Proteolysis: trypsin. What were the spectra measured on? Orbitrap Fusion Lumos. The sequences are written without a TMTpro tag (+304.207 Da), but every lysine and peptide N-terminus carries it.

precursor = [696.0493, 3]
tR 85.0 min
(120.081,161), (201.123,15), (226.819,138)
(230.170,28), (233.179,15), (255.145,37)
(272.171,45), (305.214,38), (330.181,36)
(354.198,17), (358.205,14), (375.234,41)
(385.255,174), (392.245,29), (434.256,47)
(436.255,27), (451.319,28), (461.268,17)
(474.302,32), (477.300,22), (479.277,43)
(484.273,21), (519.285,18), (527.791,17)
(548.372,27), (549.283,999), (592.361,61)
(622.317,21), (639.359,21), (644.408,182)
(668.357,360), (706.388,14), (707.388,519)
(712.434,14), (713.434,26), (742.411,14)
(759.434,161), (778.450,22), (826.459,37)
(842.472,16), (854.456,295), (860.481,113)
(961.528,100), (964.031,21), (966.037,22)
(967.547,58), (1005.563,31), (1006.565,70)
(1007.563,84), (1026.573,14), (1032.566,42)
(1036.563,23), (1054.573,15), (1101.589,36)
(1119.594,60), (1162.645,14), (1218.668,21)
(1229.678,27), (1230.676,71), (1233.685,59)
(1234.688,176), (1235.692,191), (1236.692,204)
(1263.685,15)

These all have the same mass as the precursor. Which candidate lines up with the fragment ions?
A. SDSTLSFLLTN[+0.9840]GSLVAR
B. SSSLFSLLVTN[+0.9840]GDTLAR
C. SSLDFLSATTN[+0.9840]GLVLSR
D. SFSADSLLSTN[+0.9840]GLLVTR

Pick C, SSLDFLSATTN[+0.9840]GLVLSR. Matches among the b and y ions: 1 for A, 4 for B, 15 for C and 3 for D.

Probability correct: 99%
Matched peaks:
m/z 375.234: y3 +LSR
m/z 474.302: y4 +V
m/z 644.408: y6 +GL
m/z 759.434: y7 +N[+0.9840]
m/z 860.481: y8 +T
m/z 961.528: y9 +T
m/z 1032.566: y10 +A
m/z 1119.594: y11 +S
m/z 392.245: b1 +S
m/z 479.277: b2 +S
m/z 592.361: b3 +L
m/z 707.388: b4 +D
m/z 854.456: b5 +F
m/z 967.547: b6 +L
m/z 1054.573: b7 +S
m/z 358.205: y3-NH3
m/z 742.411: y7-NH3
m/z 842.472: y8-H2O
m/z 1101.589: y11-H2O
m/z 461.268: b2-H2O
m/z 1036.563: b7-H2O
m/z 826.459: a5
m/z 1026.573: a7
m/z 120.081: imm(F)
m/z 305.214: whole tag